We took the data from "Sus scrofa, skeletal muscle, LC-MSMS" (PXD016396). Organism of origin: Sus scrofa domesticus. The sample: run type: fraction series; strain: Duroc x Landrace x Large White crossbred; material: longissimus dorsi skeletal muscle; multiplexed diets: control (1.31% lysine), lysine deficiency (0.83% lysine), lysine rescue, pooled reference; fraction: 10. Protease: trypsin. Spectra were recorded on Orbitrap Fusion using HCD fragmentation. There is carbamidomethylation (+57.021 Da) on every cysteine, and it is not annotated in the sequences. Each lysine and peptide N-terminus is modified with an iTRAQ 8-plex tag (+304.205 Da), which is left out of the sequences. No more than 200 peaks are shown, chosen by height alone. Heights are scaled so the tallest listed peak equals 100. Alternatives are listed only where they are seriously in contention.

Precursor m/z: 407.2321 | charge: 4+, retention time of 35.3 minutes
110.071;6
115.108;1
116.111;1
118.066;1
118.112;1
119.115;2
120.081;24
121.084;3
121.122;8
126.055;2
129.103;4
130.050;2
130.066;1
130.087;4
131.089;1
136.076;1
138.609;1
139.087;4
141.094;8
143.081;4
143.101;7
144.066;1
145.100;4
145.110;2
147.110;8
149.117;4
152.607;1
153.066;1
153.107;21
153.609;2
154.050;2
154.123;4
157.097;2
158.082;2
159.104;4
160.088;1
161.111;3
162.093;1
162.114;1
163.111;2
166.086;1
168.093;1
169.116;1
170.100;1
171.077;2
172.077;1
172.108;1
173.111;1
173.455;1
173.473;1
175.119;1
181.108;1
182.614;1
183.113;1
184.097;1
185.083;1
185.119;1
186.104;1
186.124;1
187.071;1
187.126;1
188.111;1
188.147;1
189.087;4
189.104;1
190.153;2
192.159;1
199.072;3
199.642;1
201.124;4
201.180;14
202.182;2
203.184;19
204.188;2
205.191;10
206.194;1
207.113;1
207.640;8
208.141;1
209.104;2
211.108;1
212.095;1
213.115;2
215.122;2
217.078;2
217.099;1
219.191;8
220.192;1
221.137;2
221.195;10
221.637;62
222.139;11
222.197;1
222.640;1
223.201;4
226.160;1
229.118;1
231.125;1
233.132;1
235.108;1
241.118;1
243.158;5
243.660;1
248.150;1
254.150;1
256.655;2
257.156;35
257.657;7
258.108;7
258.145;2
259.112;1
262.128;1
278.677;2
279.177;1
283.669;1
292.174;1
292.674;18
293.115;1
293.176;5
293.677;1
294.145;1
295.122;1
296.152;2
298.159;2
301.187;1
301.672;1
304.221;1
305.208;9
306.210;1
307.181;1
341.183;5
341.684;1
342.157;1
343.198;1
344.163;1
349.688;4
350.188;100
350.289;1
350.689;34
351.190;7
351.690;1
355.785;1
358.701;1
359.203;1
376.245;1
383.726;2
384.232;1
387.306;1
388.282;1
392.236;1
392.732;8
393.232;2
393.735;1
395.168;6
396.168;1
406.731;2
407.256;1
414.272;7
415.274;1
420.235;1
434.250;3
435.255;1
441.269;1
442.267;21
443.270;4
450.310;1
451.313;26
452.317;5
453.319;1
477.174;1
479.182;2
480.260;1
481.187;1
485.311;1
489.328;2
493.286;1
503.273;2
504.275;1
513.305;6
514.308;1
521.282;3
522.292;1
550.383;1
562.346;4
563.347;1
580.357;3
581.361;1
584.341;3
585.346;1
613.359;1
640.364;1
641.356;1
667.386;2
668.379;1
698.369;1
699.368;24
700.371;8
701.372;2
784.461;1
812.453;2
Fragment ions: 110.071: imm(H), 115.108: tag reporter, 116.111: tag reporter, 118.112: tag reporter, 119.115: tag reporter, 121.122: tag reporter, 143.081: internal AA, 187.071: internal AD, 189.087: internal SE-CO, 199.072: internal SE-H2O, 207.113: internal FS-CO, 217.078: internal SE, 221.637: b1 2+, 222.139: b1 2+ isotope, 222.640: b1 2+ 2nd isotope, 226.160: y1 2+, 229.118: internal DI, 235.108: internal FS, 248.150: b2-H2O 2+, 257.156: b2 2+, 257.657: b2 2+ isotope, 258.108: internal AAD, 259.112: internal AAD isotope, 283.669: b3-H2O 2+, 292.674: b3 2+, 293.176: b3 2+ isotope, 293.677: b3 2+ 2nd isotope, 305.208: tag ion, 306.210: tag ion isotope, 341.183: b4-H2O 2+, 341.684: b4-H2O 2+ isotope, 350.188: b4 2+, 350.689: b4 2+ isotope, 351.190: b4 2+ 2nd isotope, 351.690: b4 2+ 3rd isotope, 414.272: a1, 415.274: a1 isotope, 442.267: b1, 443.270: b1 isotope, 451.313: y1, 452.317: y1 isotope, 453.319: y1 2nd isotope, 480.260: b6 2+, 485.311: a2, 513.305: b2, 514.308: b2 isotope, 562.346: y2-H2O, 563.347: y2-H2O isotope, 580.357: y2, 581.361: y2 isotope, 584.341: b3, 585.346: b3 isotope, 667.386: y3, 699.368: b4, 700.371: b4 isotope, 701.372: b4 2nd isotope, 784.461: a5, 812.453: b5
Call: HAADIFSEK (confident)
PTMs: only the fixed ones
Intensity explained: 59%
Bond coverage: 8 of 8
Order not shown by the fragments: none